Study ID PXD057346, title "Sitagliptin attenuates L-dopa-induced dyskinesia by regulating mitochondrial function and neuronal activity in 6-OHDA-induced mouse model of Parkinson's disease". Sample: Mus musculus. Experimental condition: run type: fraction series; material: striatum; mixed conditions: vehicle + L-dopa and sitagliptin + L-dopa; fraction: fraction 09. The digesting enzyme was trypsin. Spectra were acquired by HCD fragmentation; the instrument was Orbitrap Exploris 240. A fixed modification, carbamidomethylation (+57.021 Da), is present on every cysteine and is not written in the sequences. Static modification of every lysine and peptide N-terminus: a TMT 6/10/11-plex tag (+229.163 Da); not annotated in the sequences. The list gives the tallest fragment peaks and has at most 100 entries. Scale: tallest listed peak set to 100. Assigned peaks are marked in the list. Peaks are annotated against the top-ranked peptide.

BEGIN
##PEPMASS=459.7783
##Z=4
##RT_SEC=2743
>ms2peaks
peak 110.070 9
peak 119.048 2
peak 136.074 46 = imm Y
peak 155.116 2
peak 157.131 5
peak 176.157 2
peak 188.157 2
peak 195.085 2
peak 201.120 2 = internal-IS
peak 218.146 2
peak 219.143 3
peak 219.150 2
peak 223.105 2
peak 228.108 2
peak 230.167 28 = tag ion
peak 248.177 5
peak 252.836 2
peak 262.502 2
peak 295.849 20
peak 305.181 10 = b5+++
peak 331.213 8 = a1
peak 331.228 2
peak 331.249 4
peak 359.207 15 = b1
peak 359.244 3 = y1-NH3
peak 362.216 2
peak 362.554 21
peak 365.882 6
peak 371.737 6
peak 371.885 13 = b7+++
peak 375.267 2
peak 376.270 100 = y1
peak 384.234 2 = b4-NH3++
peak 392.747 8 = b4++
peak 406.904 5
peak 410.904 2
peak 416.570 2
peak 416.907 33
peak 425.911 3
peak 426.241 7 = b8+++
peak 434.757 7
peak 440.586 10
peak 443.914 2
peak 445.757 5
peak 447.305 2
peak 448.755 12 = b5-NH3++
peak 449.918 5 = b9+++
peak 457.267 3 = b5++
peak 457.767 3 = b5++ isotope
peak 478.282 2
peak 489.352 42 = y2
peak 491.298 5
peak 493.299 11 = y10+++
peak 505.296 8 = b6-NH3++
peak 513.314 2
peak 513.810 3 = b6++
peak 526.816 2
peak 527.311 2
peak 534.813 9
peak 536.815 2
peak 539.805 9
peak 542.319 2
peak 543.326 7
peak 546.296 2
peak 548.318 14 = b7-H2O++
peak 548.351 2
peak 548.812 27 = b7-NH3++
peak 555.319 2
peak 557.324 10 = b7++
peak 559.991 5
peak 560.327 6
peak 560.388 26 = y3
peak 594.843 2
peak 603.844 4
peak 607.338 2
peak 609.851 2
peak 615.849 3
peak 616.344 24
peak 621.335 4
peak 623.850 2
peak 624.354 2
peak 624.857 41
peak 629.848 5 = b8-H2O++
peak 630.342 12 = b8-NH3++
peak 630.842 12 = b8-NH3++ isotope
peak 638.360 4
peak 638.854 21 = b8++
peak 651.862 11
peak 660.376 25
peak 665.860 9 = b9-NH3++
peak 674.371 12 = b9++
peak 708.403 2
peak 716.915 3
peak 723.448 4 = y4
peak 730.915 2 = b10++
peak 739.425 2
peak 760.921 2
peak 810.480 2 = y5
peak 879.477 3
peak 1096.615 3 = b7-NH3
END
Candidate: ELRREISYAIK
Match probability: 99%
PTMs: only the fixed ones; Molecular formula: C77[13C]8H144N20[15N]2O22; Mass error: -10.5 ppm; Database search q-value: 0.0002; Residues whose order the peaks leave open: L2-R4